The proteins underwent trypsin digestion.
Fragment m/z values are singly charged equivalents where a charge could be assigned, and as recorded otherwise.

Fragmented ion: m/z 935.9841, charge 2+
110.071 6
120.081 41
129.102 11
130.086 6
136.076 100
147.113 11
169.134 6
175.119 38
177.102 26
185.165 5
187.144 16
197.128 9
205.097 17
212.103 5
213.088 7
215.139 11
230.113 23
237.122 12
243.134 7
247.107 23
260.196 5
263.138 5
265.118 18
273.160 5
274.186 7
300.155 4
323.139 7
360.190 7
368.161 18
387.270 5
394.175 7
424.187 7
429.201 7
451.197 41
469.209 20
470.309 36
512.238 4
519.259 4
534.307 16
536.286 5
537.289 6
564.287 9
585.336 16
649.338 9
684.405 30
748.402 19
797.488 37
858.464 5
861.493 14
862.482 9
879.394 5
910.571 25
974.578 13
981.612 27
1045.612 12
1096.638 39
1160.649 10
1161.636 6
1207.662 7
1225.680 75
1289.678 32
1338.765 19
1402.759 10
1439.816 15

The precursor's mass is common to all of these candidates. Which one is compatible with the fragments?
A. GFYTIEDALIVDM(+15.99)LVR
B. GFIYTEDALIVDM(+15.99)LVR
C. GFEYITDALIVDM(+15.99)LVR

(A)

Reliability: almost certain
Ions assigned: 175.119 = y1 | 274.186 = y2 | 387.270 = y3 | 534.307 = y4 | 649.338 = y5 | 748.402 = y6 | 861.493 = y7 | 974.578 = y8 | 1045.612 = y9 | 1160.649 = y10 | 1289.678 = y11 | 1402.759 = y12 | 205.097 = b2 | 368.161 = b3 | 469.209 = b4 | 470.309 = y4-CH4SO | 585.336 = y5-CH4SO | 684.405 = y6-CH4SO | 797.488 = y7-CH4SO | 910.571 = y8-CH4SO | 981.612 = y9-CH4SO | 1096.638 = y10-CH4SO | 1225.680 = y11-CH4SO | 1338.765 = y12-CH4SO | 1439.816 = y13-CH4SO | 451.197 = b4-H2O | 564.287 = b5-H2O | 879.394 = b8-H2O | 177.102 = a2 | 187.144 = TI-CO internal | 197.128 = TI-H2O internal | 215.139 = TI internal | 237.122 = YT-CO internal | 243.134 = IE internal | 247.107 = YT-H2O internal | 265.118 = YT internal | 300.155 = DAL internal | 429.201 = IEDA internal | 120.081 = imm F | 136.076 = imm Y